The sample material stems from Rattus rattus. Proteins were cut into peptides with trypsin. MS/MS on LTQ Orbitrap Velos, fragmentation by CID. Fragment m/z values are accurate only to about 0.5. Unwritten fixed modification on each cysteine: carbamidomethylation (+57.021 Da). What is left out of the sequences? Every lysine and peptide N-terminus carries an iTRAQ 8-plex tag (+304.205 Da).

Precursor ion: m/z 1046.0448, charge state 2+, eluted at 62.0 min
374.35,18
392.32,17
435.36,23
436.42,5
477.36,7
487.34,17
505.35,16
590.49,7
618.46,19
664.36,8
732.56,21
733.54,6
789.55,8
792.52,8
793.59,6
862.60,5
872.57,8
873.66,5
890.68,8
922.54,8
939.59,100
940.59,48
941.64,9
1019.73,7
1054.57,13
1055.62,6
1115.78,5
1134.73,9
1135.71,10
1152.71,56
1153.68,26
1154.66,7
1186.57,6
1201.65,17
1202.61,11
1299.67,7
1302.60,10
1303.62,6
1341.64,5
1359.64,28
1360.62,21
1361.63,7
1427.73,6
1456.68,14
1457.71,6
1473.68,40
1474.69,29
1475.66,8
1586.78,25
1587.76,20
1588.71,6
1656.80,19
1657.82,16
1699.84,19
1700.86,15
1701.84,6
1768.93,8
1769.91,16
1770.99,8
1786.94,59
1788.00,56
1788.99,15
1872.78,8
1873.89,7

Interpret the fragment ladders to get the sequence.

From precursor m/z 1046.0448 and charge 2+, the neutral mass comes to 2090.075 Da.

Series: y; read from: C-terminus; start: water plus a proton (19.018):
y? 435.36: +416.34 = unidentified residues
y? 664.36: +229.00 = tentatively D + N, or Q + T, order unknown
y? 792.52: +128.16 = Q
y? 939.59: +147.07 = F
y? 1054.57: +114.98 = D
y? 1201.65: +147.08 = F
y? 1302.60: +100.95 = T
y? 1359.64: +57.04 = G
y? 1473.68: +114.04 = N
y? 1586.78: +113.10 = L/I
y? 1699.84: +113.06 = L/I
Last y ion to whole peptide (MH+): 391.24 = S with the terminal +304.21

The b series goes from the N-terminus, and its starting value is a proton (1.007):
b1 392.32: +391.31 = S with the terminal +304.21
b2 505.35: +113.03 = L/I
b3 618.46: +113.11 = L/I
b4 732.56: +114.10 = N
b5 789.55: +56.99 = G
b6 890.68: +101.13 = T
b8 1152.71: +262.03 = tentatively D + F, or D + M(+15.99), or M + M, or V + Y, order unknown
b9 1299.67: +146.96 = F
b10 1427.73: +128.06 = Q
b12 1656.80: +229.07 = tentatively D + N, or Q + T, order unknown
The whole peptide (MH+ - H2O) lies 416.27 above the last b ion, matching unidentified residues

Result: SLLNGTFDFQ<229.07><416.34>, incomplete where a mass is shown. Any L could be I.

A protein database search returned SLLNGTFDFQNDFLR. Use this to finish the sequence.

229.07 = ND (calculated 229.070)
416.34 = FLR (calculated 416.254)
Its calculated mass is 2090.074 Da, and the precursor gives 2090.075.

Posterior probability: 0.99
Assignments:
392.32: b1+
435.36: y3+
436.42: y3+ isotope
477.36: a2+
487.34: b2-H2O+
505.35: b2+
590.49: a3+
618.46: b3+
664.36: y5+
732.56: b4+
733.54: b4+ isotope
789.55: b5+
792.52: y6+
862.60: a6+
872.57: b6-H2O+
890.68: b6+
922.54: y7-NH3+
939.59: y7+
940.59: y7+ isotope
1019.73: b7-H2O+
1054.57: y8+
1055.62: y8+ isotope
1134.73: b8-H2O+
1135.71: b8-NH3+
1152.71: b8+
1153.68: b8+ isotope
1201.65: y9+
1202.61: y9+ isotope
1299.67: b9+
1302.60: y10+
1303.62: y10+ isotope
1341.64: y11-H2O+
1359.64: y11+
1360.62: y11+ isotope
1427.73: b10+
1456.68: y12-NH3+
1457.71: y12-NH3+ isotope
1473.68: y12+
1474.69: y12+ isotope
1586.78: y13+
1587.76: y13+ isotope
1656.80: b12+
1657.82: b12+ isotope
1699.84: y14+
1700.86: y14+ isotope
1786.94: b13-NH3+
1788.00: b13-NH3+ isotope